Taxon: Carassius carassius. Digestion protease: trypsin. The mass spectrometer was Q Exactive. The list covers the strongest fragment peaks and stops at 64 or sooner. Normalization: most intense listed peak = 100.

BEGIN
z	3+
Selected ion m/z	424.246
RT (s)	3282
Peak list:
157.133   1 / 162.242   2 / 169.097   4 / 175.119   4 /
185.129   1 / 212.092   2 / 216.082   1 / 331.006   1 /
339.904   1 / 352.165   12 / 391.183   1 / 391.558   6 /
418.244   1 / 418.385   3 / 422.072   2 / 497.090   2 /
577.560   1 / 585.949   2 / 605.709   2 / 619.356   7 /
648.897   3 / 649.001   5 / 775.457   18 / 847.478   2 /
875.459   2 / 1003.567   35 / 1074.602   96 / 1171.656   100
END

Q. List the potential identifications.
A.
1. VPALDRPTVFR	95%

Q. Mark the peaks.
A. y(1)+ at 175.119, y(5)+ at 619.356, y(6)+ at 775.457, y(8)+ at 1003.567, y(9)+ at 1074.602, y(10)+ at 1171.656, parent-H2O+++ at 418.244, int AL-CO at 157.133, int PA at 169.097, int AL at 185.129

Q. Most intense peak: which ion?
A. m/z 1171.656 is identified as y(10)+, representing the last 10 residues (PALDRPTVFR), charge 1+.

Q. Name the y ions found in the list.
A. y1, y5, y6, y8, y9 and y10.